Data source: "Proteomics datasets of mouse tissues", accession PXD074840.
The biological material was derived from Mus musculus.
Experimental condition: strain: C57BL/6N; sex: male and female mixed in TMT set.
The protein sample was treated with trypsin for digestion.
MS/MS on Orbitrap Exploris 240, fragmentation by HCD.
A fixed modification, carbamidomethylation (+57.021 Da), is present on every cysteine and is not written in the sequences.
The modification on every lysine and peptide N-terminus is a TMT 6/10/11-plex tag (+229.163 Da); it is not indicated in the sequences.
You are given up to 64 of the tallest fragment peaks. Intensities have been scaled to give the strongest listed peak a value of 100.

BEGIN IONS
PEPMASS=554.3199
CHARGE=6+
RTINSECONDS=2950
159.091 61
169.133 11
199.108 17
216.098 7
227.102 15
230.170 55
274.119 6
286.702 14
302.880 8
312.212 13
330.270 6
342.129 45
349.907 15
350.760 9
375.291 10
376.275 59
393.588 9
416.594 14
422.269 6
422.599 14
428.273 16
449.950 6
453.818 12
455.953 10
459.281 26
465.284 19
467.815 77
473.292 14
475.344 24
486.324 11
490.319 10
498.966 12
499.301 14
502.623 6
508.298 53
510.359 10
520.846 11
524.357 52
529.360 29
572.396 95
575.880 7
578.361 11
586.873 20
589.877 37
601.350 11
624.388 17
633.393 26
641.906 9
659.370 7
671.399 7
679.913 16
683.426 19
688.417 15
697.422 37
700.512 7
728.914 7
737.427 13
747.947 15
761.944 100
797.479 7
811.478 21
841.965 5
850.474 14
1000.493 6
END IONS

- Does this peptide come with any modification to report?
  No.

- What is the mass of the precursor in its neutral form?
  The value is 3319.876 Da, the product of (m/z − 1.00728) and 6.

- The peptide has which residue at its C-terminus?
  It is lysine (K).

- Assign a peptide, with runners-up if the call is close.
  IKPHLMSQEVPEDWDKQPVK
Chance of being right: 0.99

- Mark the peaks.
  159.091 imm W, 199.108 internal PE-CO, 216.098 internal SQ, 227.102 internal PE, 230.170 tag ion, 286.702 y3++, 312.212 b4+++, 342.129 internal PED, 349.907 b5+++, 350.760 b2++, 376.275 y1, 393.588 b6+++, 422.599 b7+++, 465.284 b8+++, 467.815 b4++, 473.292 internal DK, 475.344 y2, 486.324 internal KQ, 508.298 b9+++, 520.846 y5-NH3++, 524.357 b5++, 529.360 y5++, 572.396 y3, 578.361 y6-NH3++, 586.873 y6++, 589.877 b6++, 601.350 internal DKQ, 624.388 b7-H2O++, 633.393 b7++, 659.370 internal WDK, 671.399 y7-NH3++, 679.913 y7++, 683.426 y4-NH3, 688.417 b8-H2O++, 697.422 b8++, 700.512 b2, 728.914 y8-NH3++, 737.427 y8++, 761.944 b9++, 811.478 b10++, 841.965 y10-NH3++, 850.474 y10++, 1000.493 internal PEDWDK

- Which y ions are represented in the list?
  y1, y2, y3, y5, y6, y7, y8 and y10.

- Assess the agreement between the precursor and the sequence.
  Error -0.5 ppm vs. calculated m/z 554.3202.